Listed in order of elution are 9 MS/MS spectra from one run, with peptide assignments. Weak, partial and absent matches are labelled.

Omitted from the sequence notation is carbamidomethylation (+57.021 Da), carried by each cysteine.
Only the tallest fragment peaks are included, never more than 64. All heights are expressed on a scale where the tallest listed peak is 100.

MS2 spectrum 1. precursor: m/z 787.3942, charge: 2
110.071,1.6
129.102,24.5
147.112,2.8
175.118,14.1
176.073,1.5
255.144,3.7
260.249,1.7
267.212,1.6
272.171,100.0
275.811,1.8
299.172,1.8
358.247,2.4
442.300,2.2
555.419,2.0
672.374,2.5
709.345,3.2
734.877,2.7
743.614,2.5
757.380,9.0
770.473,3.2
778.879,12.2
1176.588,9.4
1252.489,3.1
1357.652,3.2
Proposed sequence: KKDTTEEHFWPR (prob. 30%) / something else (prob. 70%)
Ion assignments: y1 +R = 175.12 | y2 +P = 272.17 | y2-NH3 = 255.14 | prec-NH3++ = 778.88 | imm H = 110.07

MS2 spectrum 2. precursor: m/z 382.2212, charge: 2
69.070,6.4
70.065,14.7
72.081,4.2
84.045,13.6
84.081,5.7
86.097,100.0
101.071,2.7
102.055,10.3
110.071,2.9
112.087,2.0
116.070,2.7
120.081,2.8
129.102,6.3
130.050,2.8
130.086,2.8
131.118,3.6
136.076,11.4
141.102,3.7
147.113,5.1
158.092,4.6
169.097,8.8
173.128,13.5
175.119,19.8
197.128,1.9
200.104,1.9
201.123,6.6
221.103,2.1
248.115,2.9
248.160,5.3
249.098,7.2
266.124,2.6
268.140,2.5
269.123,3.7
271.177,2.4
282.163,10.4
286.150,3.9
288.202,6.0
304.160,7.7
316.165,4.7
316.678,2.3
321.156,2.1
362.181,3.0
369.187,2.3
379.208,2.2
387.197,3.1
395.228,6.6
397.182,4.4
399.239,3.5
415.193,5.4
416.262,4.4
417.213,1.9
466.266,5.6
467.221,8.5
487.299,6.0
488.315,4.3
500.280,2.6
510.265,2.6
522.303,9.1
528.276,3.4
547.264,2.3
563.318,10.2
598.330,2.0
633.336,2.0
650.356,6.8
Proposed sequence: ISPAFTK (prob. 90%)
Ion assignments: y1 +K = 147.11 | y2 +T = 248.16 | y3 +F = 395.23 | y4 +A = 466.27 | y5 +P = 563.32 | y5++ = 282.16 | b2 +IS = 201.12 | y1-H2O = 129.10 | y1-NH3 = 130.09 | a2 = 173.13 | internal PA-CO = 141.10 | internal PA = 169.10 | internal PAF = 316.17 | internal PAFT = 417.21 | imm P = 70.07 | imm K-NH3 = 84.08 | imm L/I = 86.10 | imm F = 120.08

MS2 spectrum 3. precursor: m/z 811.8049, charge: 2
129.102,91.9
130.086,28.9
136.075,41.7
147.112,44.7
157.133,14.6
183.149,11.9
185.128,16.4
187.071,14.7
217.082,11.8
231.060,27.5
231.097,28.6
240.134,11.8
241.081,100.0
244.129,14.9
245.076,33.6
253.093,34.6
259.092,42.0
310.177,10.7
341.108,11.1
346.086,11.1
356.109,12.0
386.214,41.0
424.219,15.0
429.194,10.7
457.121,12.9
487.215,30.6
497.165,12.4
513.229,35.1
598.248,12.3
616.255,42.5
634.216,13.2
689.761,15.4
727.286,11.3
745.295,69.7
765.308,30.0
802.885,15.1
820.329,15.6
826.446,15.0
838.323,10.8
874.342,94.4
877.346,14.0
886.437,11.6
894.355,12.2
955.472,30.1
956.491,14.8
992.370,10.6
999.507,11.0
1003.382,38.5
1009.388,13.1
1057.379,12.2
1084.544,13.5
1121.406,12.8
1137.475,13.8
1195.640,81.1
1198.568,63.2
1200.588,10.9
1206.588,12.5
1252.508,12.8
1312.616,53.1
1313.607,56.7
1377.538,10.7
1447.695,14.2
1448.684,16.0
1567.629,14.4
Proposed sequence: unassigned

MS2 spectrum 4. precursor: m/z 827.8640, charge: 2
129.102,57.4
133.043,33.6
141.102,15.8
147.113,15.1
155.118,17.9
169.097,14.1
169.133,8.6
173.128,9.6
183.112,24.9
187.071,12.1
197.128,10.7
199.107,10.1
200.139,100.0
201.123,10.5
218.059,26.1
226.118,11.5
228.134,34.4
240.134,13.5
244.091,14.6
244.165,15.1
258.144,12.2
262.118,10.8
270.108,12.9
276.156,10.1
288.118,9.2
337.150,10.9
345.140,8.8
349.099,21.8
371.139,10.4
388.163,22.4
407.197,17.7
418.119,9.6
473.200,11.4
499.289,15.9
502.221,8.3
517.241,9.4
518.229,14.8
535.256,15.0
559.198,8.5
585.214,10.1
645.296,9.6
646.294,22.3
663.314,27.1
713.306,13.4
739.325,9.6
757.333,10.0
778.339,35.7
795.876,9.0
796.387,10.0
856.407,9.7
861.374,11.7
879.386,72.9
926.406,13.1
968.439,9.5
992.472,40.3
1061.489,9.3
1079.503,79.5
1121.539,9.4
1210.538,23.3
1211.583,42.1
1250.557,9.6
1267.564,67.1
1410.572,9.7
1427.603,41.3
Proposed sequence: unidentified

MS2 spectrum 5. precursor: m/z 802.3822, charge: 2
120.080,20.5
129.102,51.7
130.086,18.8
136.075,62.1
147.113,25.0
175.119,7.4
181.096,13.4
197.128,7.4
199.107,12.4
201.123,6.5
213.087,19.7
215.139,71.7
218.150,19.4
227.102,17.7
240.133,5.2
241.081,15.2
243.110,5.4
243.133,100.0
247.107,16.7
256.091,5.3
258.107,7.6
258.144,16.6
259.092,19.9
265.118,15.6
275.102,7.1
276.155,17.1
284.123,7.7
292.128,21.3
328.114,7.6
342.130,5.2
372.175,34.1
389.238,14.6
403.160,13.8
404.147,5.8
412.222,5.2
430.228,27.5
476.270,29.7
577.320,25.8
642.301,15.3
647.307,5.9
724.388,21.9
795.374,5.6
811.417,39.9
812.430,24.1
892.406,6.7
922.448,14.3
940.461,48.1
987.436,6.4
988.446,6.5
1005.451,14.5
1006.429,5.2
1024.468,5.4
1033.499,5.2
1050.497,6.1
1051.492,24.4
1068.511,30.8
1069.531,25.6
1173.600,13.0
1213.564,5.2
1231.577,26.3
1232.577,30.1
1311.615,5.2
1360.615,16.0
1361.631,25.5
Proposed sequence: none found

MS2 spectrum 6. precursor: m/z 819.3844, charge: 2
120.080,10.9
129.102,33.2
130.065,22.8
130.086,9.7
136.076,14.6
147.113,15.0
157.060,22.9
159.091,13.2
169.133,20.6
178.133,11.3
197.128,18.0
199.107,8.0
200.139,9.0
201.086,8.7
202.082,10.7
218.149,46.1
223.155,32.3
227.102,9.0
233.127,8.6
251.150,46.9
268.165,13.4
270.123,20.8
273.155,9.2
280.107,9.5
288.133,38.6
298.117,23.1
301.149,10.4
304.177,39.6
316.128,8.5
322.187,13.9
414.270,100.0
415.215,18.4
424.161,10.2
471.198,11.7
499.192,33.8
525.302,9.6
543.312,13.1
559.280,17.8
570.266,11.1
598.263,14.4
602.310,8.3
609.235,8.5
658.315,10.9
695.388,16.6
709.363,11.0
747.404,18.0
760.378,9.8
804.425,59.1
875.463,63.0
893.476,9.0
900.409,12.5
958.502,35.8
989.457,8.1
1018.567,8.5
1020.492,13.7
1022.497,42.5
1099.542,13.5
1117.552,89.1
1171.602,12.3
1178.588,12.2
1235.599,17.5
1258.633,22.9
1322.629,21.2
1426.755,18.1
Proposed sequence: no reliable match

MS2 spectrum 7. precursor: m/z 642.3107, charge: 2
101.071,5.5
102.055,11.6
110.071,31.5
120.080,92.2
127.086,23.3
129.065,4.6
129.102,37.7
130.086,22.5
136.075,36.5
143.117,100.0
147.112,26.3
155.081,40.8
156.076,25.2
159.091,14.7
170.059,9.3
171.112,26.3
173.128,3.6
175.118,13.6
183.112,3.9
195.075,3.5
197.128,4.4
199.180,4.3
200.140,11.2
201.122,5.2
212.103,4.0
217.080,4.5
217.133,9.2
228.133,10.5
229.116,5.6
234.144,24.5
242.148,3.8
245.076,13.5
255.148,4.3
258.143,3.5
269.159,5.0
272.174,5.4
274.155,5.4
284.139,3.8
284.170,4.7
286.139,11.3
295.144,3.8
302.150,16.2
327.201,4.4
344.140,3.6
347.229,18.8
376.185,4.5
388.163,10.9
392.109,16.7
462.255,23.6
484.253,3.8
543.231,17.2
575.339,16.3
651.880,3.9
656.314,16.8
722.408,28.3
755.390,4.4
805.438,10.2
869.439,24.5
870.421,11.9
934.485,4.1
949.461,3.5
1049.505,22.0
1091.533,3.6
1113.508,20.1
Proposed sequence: not identified

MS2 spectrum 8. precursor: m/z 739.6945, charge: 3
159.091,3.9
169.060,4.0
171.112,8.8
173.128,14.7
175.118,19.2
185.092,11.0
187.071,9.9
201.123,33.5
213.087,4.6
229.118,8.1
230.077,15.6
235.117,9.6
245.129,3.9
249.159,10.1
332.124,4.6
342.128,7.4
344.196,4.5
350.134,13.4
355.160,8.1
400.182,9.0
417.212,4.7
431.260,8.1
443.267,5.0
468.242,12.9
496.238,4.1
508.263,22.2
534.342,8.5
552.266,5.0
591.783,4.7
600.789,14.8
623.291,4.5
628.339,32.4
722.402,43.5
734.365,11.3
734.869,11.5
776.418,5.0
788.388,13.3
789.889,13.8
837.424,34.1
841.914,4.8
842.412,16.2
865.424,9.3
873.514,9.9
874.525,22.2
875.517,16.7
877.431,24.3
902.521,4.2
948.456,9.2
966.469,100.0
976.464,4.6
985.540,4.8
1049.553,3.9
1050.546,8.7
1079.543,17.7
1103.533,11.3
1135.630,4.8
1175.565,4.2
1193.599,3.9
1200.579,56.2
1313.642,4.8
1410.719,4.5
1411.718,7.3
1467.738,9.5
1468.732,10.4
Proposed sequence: no peptide assigned

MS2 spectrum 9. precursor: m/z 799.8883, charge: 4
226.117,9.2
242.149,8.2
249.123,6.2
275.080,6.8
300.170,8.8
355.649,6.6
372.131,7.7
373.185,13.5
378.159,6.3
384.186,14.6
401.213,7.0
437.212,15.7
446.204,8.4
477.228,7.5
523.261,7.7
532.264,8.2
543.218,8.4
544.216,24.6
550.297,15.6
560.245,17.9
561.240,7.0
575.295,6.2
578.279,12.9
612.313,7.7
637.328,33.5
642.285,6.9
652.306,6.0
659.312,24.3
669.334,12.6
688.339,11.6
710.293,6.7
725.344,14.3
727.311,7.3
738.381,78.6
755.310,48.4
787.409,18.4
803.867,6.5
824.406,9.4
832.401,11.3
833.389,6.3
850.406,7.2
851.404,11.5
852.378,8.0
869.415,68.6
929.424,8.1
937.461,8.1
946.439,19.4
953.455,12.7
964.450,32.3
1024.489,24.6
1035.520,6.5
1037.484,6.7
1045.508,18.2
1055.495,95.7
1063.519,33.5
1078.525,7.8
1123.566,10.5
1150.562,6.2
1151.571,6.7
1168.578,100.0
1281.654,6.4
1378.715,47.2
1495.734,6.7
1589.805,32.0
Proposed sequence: no peptide assigned

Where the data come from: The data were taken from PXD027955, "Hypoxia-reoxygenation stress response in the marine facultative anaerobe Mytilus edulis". Organism: Mytilus edulis. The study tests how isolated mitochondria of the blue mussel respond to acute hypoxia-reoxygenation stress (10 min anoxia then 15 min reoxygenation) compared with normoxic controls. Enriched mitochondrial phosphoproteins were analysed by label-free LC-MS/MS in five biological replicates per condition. Protease for the digest: trypsin. Spectrometer: Q Exactive.